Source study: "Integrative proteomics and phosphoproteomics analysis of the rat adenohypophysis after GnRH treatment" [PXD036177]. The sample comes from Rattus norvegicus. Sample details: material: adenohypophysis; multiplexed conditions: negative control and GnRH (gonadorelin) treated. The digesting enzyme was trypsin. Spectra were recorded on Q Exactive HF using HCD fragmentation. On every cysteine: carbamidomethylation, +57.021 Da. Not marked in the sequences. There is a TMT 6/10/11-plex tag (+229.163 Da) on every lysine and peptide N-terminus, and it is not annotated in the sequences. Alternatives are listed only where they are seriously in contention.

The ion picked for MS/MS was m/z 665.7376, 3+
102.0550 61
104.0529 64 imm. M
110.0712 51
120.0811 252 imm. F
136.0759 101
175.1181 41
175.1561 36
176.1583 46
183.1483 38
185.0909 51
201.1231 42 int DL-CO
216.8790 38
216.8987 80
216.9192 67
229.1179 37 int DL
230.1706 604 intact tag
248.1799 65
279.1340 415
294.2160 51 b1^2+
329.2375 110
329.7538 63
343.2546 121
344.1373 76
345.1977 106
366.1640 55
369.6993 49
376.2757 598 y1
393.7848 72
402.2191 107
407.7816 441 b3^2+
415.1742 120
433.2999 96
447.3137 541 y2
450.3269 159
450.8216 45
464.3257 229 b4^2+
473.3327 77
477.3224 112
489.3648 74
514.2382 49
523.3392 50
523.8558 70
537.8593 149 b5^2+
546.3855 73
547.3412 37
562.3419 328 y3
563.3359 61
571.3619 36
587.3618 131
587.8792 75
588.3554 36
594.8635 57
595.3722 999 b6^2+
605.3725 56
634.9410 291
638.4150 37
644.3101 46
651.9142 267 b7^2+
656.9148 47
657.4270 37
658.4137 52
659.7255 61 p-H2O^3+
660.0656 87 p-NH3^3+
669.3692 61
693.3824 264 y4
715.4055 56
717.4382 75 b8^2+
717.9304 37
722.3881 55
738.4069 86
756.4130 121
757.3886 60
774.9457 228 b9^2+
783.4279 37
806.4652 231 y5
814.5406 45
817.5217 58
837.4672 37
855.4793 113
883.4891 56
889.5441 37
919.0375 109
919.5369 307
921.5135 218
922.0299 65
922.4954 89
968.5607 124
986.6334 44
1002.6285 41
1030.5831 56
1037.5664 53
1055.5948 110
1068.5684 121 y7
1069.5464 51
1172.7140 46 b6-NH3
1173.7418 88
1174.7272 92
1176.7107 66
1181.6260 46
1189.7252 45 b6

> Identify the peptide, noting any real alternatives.
KVQIFDLMDAK, probability 99%

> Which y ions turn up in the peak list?
y1, y2, y3, y4, y5 and y7.

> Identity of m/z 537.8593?
The ion at m/z 537.8593 is b5^2+, corresponding to the first 5 residues (KVQIF), charge 2+.

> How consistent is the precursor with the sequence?
Calculated m/z: 665.7354; error: +3.3 ppm.